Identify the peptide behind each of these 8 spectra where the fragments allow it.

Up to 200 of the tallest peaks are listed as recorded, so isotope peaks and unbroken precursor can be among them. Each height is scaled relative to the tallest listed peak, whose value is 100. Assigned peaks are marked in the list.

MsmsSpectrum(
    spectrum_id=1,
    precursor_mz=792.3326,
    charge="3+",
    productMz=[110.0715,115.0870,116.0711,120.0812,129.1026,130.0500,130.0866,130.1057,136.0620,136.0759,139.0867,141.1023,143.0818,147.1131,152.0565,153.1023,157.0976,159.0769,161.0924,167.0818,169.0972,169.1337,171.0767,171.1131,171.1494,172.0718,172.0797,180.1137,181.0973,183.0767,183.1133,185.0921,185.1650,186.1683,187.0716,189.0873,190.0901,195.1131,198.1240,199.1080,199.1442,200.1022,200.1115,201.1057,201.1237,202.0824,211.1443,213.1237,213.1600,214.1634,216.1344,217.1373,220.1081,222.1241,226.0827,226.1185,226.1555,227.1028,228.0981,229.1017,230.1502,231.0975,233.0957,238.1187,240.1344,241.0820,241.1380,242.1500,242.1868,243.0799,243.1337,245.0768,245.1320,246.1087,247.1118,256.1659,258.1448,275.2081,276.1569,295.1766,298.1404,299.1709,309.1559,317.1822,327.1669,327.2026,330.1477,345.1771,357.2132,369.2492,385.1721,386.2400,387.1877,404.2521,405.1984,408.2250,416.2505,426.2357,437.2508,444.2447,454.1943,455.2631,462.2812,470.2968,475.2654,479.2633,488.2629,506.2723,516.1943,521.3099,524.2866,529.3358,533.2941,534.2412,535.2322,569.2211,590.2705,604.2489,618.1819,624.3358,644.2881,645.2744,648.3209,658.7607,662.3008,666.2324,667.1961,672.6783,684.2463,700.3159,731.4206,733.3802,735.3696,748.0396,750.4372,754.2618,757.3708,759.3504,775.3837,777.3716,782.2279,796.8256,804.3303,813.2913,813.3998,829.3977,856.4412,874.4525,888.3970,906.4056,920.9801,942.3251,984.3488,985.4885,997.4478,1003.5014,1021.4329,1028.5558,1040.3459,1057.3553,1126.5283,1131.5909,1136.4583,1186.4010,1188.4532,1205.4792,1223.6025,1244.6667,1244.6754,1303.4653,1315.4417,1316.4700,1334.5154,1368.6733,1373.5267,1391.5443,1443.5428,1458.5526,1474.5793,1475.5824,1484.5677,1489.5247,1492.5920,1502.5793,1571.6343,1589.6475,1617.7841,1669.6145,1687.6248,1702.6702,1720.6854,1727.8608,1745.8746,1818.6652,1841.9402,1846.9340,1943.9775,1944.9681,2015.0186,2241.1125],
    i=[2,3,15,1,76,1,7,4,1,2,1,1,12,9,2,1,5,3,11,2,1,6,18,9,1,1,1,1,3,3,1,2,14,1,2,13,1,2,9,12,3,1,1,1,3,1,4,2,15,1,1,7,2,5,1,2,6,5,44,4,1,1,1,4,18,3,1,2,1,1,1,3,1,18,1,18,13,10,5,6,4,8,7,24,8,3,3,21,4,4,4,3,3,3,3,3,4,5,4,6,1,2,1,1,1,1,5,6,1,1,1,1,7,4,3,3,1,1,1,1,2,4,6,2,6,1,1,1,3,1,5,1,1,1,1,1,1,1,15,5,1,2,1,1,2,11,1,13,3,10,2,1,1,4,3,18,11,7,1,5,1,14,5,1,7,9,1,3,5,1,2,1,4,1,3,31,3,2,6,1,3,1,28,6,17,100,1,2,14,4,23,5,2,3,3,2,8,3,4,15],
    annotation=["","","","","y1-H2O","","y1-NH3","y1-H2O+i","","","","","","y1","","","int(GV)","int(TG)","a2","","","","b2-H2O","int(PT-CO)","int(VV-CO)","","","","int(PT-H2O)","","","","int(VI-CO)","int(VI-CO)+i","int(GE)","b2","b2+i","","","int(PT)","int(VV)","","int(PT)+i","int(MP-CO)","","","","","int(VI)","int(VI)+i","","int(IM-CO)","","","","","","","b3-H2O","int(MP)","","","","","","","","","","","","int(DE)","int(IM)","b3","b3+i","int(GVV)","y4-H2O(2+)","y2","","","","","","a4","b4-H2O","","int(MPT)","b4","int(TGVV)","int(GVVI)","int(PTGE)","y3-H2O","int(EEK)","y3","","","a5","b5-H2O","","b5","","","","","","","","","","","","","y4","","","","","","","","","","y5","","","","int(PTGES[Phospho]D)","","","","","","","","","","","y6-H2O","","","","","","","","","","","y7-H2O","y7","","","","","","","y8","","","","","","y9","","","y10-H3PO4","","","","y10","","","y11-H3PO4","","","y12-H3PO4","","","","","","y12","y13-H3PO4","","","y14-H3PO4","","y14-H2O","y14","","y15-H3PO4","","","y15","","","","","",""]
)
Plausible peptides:
  STGVVIMPTGES[Phospho]DDEEDEEKK, firm, 98%

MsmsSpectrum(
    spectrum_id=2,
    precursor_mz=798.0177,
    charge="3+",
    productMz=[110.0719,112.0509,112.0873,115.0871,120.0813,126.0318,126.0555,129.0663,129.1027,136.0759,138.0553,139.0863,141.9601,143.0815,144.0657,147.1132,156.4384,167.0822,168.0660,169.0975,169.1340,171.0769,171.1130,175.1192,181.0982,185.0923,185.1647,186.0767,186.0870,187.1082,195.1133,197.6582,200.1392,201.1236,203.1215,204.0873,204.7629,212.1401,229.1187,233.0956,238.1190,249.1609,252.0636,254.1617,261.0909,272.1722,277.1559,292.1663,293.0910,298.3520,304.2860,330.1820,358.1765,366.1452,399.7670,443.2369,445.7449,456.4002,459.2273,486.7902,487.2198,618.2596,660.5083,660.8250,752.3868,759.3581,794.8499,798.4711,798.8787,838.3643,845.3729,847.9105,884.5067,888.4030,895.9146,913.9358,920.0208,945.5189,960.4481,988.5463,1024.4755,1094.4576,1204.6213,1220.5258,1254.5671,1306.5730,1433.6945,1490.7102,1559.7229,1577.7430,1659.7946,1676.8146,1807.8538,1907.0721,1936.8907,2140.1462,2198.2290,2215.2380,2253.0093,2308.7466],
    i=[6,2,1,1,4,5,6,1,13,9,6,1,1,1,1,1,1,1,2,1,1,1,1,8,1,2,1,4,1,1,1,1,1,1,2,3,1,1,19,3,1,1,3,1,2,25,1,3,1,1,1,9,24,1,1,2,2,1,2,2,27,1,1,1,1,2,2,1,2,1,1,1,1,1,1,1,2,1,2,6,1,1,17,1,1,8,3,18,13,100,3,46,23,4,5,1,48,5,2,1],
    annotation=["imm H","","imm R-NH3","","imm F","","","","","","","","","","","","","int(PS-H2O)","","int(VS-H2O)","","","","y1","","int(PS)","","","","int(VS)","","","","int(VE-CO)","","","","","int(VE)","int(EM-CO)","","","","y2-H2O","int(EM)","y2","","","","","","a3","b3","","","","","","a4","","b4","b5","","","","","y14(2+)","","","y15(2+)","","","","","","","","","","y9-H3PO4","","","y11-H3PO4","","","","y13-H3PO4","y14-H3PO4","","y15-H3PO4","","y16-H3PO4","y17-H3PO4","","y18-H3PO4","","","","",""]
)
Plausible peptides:
  [Gln->pyro-Glu]-QFVEMVSGNDSEVRPSAHS[Phospho]PR, good, 85%
  [Gln->pyro-Glu]-QFVEMVSGNDSEVRPS[Phospho]AHSPR, speculative, 10%
Same sequence; the site is what is uncertain.

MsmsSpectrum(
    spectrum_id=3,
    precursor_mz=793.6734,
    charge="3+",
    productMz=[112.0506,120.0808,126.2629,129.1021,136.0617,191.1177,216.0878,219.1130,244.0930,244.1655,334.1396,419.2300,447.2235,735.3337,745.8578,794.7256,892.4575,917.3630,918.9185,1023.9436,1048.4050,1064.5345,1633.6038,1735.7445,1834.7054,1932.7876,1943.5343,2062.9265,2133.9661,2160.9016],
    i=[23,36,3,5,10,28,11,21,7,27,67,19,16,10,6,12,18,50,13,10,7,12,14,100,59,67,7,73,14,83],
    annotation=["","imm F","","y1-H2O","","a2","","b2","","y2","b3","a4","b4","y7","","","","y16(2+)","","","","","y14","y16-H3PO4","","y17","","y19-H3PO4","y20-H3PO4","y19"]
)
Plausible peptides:
  FADLVSLSREDS[Phospho]EDSEGSMPK, tentative, 50%
  FADLVSLS[Phospho]REDSEDSEGSMPK, speculative, 25%
  FADLVSLSREDSEDS[Phospho]EGSMPK, speculative, 5%
  FADLVSLSREDSEDSEGS[Phospho]MPK, speculative, 5%
  anything else, speculative, 15%
Same sequence; the site is what is uncertain.

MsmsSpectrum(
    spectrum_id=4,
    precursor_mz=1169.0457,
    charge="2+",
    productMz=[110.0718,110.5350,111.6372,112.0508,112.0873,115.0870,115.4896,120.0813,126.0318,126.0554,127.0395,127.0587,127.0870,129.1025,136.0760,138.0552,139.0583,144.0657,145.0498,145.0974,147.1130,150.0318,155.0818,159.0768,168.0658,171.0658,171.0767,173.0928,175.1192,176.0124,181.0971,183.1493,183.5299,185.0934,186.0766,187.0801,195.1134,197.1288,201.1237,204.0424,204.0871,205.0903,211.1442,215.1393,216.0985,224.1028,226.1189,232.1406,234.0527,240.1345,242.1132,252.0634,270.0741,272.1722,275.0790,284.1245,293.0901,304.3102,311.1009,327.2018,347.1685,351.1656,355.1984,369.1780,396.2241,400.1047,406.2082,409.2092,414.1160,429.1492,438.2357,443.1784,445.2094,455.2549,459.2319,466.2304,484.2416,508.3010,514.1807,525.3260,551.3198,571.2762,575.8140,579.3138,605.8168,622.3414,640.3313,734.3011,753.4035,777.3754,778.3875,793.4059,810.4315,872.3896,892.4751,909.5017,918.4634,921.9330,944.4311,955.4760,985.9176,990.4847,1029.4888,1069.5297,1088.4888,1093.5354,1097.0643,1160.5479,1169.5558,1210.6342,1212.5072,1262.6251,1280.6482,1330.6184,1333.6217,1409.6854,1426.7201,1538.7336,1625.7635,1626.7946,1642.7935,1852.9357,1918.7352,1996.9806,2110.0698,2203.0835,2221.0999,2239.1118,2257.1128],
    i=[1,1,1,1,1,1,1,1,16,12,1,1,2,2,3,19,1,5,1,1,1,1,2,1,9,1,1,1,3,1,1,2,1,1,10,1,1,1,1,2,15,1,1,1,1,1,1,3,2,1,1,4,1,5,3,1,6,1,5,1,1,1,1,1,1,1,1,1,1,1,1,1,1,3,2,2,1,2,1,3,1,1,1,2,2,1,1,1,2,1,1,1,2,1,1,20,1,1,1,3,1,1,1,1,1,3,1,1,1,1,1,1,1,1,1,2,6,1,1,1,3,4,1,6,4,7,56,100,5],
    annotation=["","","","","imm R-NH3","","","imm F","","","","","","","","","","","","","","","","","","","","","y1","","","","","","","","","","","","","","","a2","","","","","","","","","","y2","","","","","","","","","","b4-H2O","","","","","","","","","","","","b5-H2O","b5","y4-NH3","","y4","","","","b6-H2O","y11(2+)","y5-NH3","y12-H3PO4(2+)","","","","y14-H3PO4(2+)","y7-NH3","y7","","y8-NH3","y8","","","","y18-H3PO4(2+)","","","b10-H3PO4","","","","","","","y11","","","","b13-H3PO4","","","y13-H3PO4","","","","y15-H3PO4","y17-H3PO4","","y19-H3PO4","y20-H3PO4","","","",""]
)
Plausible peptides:
  EISGPLSEFS[Phospho]VSDVGNNPRPR, fair, 70%
  EISGPLS[Phospho]EFSVSDVGNNPRPR, speculative, 10%
  EISGPLSEFSVS[Phospho]DVGNNPRPR, speculative, 10%
Same sequence; the site is what is uncertain.

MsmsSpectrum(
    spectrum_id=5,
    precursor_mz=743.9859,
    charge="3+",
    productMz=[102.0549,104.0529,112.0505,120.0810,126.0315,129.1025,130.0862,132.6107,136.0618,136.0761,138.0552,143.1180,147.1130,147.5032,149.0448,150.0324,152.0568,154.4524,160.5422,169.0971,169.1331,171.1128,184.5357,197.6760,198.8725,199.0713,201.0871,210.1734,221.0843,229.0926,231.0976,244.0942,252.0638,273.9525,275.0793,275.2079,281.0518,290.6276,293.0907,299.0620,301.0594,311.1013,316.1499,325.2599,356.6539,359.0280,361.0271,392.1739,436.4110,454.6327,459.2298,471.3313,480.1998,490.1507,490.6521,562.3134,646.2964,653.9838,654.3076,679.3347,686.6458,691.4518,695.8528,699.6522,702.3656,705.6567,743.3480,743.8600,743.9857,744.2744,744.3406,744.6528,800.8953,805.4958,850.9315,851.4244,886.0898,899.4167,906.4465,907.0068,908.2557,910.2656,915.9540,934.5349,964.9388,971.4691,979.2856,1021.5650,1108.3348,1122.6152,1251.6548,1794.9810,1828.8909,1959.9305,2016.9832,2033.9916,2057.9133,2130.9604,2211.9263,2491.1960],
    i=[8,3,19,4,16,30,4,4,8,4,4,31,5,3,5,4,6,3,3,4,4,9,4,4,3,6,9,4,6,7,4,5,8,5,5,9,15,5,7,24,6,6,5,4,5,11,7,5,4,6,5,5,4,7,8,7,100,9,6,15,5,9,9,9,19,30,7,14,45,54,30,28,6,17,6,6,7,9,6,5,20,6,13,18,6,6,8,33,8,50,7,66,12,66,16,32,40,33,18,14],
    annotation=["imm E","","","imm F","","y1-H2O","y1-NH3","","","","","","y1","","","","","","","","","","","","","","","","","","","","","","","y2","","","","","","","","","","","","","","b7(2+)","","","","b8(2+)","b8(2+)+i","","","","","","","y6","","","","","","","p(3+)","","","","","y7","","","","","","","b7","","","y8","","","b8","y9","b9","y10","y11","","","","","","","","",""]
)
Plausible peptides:
  RSSS[Phospho]S[Phospho]ENAETSENGFVLKK, speculative, 20%
  RS[Phospho]SSS[Phospho]ENAETSENGFVLKK, speculative, 15%
  RSS[Phospho]SS[Phospho]ENAETSENGFVLKK, speculative, 15%
  RSS[Phospho]S[Phospho]SENAETSENGFVLKK, speculative, 15%
  anything else, speculative, 35%
Same sequence; the site is what is uncertain.

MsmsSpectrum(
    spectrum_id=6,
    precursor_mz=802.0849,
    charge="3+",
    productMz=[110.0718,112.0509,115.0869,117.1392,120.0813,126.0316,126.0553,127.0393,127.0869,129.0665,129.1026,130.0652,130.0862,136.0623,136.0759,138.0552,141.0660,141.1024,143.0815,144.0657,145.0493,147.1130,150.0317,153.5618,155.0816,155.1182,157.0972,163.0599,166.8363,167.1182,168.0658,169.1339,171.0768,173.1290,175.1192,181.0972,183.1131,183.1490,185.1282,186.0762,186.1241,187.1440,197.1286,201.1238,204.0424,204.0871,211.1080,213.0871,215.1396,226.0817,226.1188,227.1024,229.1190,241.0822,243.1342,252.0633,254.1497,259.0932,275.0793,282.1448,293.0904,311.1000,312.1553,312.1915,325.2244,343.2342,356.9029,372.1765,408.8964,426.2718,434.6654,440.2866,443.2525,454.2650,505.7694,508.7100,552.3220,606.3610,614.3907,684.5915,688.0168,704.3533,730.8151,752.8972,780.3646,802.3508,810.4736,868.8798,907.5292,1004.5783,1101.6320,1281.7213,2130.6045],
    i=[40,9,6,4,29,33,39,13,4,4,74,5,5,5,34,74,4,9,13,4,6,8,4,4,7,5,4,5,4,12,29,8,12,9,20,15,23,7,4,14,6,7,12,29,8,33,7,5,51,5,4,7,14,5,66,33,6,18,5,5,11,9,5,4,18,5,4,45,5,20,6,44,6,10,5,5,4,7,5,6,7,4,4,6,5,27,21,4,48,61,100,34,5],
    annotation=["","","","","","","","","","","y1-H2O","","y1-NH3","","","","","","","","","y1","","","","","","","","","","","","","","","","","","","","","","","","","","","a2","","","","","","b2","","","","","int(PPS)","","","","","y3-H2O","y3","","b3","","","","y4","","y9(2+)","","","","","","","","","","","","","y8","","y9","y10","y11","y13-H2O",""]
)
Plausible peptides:
  LEEVEPVKT[Phospho]PTPPPPSVSPPVK, tentative, 50%
  LEEVEPVKTPT[Phospho]PPPPSVSPPVK, tentative, 40%
Same sequence; the site is what is uncertain.

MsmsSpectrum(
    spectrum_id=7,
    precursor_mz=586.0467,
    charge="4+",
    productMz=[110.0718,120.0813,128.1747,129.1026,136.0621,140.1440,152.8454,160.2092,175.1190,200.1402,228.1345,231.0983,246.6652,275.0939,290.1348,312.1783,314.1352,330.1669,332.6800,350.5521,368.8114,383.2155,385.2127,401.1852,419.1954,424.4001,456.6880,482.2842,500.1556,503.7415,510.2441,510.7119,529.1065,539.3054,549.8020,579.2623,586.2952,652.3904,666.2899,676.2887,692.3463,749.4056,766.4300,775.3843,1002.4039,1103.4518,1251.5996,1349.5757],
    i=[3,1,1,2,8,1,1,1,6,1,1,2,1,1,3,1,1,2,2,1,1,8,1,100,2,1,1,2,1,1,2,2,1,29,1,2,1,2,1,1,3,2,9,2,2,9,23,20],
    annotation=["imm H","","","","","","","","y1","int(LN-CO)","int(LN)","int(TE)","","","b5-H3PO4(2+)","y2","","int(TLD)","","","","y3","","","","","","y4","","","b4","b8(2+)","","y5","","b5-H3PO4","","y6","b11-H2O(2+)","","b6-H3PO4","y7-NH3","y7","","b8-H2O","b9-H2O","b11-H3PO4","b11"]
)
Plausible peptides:
  DRTHS[Phospho]ITETLDLLNLGVAHR, good, 95%

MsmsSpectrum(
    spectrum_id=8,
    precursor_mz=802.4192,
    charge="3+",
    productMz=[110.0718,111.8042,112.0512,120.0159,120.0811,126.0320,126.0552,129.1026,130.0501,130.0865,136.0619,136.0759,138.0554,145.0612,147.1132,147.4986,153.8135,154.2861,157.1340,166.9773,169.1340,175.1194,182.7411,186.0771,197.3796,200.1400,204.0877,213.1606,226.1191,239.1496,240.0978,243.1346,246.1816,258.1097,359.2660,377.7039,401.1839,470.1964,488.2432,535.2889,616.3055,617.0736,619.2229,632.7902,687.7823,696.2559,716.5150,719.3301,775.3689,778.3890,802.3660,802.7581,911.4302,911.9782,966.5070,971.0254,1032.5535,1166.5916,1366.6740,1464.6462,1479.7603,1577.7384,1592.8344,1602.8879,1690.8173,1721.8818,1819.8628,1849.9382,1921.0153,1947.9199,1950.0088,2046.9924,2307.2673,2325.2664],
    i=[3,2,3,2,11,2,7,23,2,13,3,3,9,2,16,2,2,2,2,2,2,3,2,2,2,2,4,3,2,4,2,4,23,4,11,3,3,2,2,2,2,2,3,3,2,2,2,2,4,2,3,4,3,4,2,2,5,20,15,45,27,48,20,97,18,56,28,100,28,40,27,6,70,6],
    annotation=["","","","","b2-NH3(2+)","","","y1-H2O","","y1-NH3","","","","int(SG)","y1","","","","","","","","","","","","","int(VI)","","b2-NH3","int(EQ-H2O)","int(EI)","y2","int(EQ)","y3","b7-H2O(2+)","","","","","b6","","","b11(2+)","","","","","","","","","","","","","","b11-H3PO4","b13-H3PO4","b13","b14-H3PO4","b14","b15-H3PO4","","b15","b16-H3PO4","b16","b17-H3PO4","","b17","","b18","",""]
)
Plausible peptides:
  VRSESGRPLS[Phospho]DAEILEQVIVK, tentative, 55%
  VRS[Phospho]ESGRPLSDAEILEQVIVK, speculative, 20%
  VRSES[Phospho]GRPLSDAEILEQVIVK, speculative, 20%
Same sequence; the site is what is uncertain.

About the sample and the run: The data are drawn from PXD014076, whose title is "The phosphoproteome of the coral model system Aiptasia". The sample originates from Exaiptasia diaphana. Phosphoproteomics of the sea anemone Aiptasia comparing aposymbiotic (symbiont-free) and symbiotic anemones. Digestion of the proteins employed trypsin. Where isotope peaks gave a fragment's charge, it was converted to its singly charged m/z.